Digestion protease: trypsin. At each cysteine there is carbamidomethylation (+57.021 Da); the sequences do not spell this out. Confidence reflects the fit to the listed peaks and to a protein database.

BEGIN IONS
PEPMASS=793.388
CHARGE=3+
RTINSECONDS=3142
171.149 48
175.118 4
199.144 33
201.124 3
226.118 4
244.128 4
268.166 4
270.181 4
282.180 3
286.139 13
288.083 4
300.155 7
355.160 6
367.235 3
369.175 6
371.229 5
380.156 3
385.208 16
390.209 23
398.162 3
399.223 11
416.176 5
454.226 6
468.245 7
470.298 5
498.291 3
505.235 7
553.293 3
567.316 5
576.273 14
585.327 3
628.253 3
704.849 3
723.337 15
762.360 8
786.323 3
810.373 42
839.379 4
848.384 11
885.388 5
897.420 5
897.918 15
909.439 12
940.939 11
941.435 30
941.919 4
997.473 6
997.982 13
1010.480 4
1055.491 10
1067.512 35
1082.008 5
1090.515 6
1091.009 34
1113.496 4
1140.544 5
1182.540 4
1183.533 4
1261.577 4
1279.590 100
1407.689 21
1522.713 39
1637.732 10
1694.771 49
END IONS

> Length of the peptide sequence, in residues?
Residue count: 23.

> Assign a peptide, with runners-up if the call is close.
VVADLSVGN[Deamidated]DKPDGTVSFADTNR
Reliability: 0.90

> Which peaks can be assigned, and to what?
a2: 171.149
y1: 175.118
b2: 199.144
LS internal: 201.124
DK internal: 244.128
b3: 270.181
VAD internal: 286.139
GN[Deamidated]D internal: 288.083
ADL internal: 300.155
b4: 385.208
y3: 390.209
VADL internal: 399.223
GN[Deamidated]DK internal: 416.176
a5: 470.298
b5: 498.291
y4: 505.235
b6-H2O: 567.316
y5: 576.273
b6: 585.327
y6: 723.337
y7: 810.373
y16-NH3++: 839.379
y17++: 897.420
y8: 909.439
y18++: 940.939
y19++: 997.473
y19++ isotope: 997.982
y9: 1010.480
y10: 1067.512
y21-NH3++: 1082.008
y21++: 1090.515
y11: 1182.540
y11 isotope: 1183.533
y12-H2O: 1261.577
y12: 1279.590
y13: 1407.689
y14: 1522.713
y15: 1637.732
y16: 1694.771